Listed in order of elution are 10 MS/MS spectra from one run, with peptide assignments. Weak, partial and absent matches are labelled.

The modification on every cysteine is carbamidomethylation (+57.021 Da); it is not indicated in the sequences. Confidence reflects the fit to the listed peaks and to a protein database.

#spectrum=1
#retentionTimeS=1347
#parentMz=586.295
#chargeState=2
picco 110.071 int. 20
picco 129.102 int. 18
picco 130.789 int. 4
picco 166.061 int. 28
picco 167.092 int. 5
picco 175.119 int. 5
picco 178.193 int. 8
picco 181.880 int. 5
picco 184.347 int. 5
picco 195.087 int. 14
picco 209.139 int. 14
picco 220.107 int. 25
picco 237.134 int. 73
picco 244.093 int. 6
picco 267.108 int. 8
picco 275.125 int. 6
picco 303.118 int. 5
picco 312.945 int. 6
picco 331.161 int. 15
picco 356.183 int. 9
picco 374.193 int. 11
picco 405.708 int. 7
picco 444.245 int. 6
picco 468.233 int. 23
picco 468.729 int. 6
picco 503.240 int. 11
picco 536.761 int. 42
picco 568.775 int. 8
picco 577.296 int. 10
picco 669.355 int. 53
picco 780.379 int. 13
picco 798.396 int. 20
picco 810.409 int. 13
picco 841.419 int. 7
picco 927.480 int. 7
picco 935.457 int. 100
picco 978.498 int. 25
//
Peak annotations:
110.071: imm. H
129.102: y(1)-H2O
209.139: a(2)
237.134: b(2)
267.108: int HE
275.125: int HH
331.161: y(3)
356.183: b(3)-H2O
374.193: b(3)
444.245: y(4)
468.233: y(8)++
503.240: b(4)
536.761: y(9)++
577.296: prec-H2O++
669.355: y(6)
798.396: y(7)
935.457: y(8)
Best candidate: VHHEPQLSD[Dehydrated]K (prob. 0.65) or VHHEPQLS[Dehydrated]DK (prob. 0.25)
The doubt is over which residue is modified.

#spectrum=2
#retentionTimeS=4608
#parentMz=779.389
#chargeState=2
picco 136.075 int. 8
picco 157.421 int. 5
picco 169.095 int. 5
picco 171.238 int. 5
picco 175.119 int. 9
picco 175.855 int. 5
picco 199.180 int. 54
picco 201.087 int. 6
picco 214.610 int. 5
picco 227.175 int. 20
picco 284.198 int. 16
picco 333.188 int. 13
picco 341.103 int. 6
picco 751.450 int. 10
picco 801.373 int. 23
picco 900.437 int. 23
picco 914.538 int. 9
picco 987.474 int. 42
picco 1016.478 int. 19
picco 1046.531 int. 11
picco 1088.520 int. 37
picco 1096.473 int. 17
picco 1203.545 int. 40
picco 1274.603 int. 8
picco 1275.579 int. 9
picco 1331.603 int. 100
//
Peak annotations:
175.119: y(1)
199.180: a(2)
227.175: b(2)
284.198: b(3)
333.188: y(3)
801.373: y(7)
900.437: y(8)
987.474: y(9)
1088.520: y(10)
1203.545: y(11)
1331.603: y(13)
Best candidate: ILGADTSVD[Dehydrated]LEETGR (prob. 0.70) or ILGADTSVDLE[Dehydrated]ETGR (prob. 0.10) or ILGADTSVDLEE[Dehydrated]TGR (prob. 0.10) or something unlisted (prob. 0.10)
The doubt is over which residue is modified.

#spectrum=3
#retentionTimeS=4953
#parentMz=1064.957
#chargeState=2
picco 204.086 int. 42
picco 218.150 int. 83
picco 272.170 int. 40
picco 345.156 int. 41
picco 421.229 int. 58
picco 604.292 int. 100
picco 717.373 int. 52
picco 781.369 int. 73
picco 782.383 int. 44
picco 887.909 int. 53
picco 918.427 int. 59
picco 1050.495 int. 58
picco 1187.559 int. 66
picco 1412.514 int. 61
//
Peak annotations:
218.150: y(2)
604.292: y(6)
717.373: y(7)
1050.495: y(10)
1187.559: y(11)
1412.514: b(12)
Best candidate: DAQSFDYDHDAFLGAEEAK (prob. 0.90)

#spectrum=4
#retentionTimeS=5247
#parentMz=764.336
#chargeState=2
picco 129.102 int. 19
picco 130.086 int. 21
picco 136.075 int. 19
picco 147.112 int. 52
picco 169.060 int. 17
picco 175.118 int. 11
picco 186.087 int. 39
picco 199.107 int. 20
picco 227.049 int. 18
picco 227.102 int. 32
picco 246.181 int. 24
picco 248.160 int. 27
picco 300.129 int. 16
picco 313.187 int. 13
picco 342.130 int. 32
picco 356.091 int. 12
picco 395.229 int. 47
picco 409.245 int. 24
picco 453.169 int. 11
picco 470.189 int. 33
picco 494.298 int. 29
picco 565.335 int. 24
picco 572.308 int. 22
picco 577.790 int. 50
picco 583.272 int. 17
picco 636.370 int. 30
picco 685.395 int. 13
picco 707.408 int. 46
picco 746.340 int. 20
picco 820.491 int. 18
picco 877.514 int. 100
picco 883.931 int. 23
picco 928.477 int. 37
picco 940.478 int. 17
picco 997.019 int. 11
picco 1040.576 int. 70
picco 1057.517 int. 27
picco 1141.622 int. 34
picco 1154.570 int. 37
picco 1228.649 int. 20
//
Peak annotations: -
Best candidate: not identified

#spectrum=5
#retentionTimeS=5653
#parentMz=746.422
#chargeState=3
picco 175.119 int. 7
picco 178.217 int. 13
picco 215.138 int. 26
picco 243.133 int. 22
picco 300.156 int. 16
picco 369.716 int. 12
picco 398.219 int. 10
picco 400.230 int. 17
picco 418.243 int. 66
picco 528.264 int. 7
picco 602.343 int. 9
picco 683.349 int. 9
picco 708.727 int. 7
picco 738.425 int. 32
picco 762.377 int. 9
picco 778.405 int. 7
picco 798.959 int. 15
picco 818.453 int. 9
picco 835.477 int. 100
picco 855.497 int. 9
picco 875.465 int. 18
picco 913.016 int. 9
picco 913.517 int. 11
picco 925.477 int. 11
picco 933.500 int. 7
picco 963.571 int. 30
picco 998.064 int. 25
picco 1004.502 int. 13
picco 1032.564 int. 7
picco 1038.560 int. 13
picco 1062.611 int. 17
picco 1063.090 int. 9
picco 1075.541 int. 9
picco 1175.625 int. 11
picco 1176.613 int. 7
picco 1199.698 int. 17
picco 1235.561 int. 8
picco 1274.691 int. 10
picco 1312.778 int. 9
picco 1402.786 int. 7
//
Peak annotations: -
Best candidate: unknown

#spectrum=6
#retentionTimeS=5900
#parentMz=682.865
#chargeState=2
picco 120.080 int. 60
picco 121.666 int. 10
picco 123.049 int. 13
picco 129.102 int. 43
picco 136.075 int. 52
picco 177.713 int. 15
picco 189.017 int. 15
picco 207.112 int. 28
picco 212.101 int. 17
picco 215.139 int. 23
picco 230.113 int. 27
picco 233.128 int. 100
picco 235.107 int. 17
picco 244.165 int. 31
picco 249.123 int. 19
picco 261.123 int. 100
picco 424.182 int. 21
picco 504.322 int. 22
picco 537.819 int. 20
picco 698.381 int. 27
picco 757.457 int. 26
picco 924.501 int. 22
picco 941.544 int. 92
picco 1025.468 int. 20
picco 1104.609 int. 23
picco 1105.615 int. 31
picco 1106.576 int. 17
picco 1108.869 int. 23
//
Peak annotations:
120.080: imm. F
129.102: y(1)-H2O
136.075: imm. Y
233.128: a(2)
244.165: y(2)
261.123: b(2)
424.182: b(3)
504.322: y(4)
757.457: y(7)
941.544: y(9)
1104.609: y(10)
1105.615: y(10) isotope
Best candidate: PYYPSPGVLFPK (prob. 0.90)

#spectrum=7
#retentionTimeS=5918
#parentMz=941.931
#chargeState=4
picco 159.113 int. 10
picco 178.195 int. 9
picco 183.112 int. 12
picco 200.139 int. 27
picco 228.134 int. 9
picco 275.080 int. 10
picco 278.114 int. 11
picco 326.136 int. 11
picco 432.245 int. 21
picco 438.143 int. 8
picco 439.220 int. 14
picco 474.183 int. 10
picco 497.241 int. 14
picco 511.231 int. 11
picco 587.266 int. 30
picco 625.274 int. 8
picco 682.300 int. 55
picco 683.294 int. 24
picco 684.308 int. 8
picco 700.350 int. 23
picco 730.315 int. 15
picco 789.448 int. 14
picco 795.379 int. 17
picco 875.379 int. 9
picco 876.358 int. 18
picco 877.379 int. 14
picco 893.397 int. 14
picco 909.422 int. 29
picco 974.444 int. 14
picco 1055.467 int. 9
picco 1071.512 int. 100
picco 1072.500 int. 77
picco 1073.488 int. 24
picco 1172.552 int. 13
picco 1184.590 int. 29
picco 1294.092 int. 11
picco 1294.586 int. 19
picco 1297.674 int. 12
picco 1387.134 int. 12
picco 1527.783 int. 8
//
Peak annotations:
200.139: a(2)
228.134: b(2)
275.080: int CN
278.114: int NY
326.136: b(3)-NH3
438.143: int CNY
439.220: b(4)-NH3
511.231: y(4)
625.274: y(5)
682.300: y(6)
730.315: b(6)
795.379: y(7)
875.379: b(7)-H2O
876.358: b(7)-NH3
893.397: b(7)
909.422: y(8)
974.444: b(8)-H2O
1055.467: y(9)-NH3
1072.500: y(9)
1172.552: y(21)++
1294.092: y(24)++
1294.586: y(24)++ isotope
1387.134: y(26)++
Best candidate: QVDLCNYVSVN[Deamidated]GATAHPHIENDGTVYNIGNCFGK (prob. 0.85) or something unlisted (prob. 0.15)

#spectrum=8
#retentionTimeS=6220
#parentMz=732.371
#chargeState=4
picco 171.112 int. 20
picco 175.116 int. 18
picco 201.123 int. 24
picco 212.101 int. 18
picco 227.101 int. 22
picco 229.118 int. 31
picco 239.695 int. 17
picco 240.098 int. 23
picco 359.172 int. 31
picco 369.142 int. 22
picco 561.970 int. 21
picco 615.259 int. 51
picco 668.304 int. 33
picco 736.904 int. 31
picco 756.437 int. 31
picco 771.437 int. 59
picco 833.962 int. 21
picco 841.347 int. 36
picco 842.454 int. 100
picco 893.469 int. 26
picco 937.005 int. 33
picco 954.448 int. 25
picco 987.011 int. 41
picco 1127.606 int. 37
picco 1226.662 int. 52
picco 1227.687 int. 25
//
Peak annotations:
201.123: a(2)
212.101: int PN
227.101: int EP
229.118: b(2)
359.172: int PNF
561.970: y(15)+++
615.259: b(5)
736.904: y(13)++
841.347: b(7)
842.454: y(15)++
954.448: b(8)
987.011: y(18)++
1127.606: y(10)
1226.662: y(11)
Best candidate: VEEQEPELTSTPNFVVEVIKNDD[Dehydrated]GKK (prob. 0.20) or VEEQEPELTSTPNFVVEVIKND[Dehydrated]DGKK (prob. 0.20) or something unlisted (prob. 0.60)
The doubt is over which residue is modified.

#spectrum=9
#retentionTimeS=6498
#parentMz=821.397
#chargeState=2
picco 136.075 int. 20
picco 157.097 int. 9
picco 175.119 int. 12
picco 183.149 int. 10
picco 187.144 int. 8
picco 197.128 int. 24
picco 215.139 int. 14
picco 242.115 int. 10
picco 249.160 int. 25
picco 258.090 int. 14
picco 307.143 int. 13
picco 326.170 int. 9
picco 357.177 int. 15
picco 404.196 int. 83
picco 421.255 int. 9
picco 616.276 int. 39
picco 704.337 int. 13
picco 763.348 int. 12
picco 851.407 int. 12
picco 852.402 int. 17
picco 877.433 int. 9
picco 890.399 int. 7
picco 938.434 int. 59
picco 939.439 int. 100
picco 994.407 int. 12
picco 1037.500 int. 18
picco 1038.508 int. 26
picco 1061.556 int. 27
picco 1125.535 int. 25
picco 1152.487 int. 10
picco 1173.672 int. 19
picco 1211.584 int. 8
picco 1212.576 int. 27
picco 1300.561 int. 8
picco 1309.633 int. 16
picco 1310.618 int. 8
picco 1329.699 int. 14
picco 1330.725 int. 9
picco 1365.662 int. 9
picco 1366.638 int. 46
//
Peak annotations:
136.075: imm. Y
175.119: y(1)
242.115: int GPS
249.160: a(2)
421.255: y(3)
616.276: y(5)-NH3
704.337: y(6)
851.407: y(7)
938.434: y(8)
1037.500: y(9)
1211.584: y(11)
1365.662: y(13)
Best candidate: LYGPSSVSFAD[Dehydrated]DFVR (prob. 0.45) or LYGPSSVSFADD[Dehydrated]FVR (prob. 0.45)
The doubt is over which residue is modified.

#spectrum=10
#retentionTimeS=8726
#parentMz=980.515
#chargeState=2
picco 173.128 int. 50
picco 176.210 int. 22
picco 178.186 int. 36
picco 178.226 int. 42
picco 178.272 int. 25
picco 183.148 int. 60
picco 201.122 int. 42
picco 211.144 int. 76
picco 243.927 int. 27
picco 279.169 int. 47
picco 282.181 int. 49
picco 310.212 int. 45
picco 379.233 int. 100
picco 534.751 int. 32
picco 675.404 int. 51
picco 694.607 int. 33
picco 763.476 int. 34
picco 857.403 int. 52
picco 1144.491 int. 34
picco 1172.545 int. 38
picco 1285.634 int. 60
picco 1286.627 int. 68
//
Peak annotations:
173.128: a(2)
201.122: b(2)
279.169: y(2)
282.181: b(3)-H2O
310.212: int PLV
675.404: y(6)
1172.545: b(12)
Best candidate: VTVEPQDSGTSALPLVSLF (prob. 0.60) or something unlisted (prob. 0.40)

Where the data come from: Species of origin: Homo sapiens. Recorded for this sample: material: retinal pigment epithelium, organelle-enriched fraction; clinical group: no AMD (Minnesota Grading System stage 1). Enzyme: trypsin. The spectra were recorded on Orbitrap Fusion Lumos.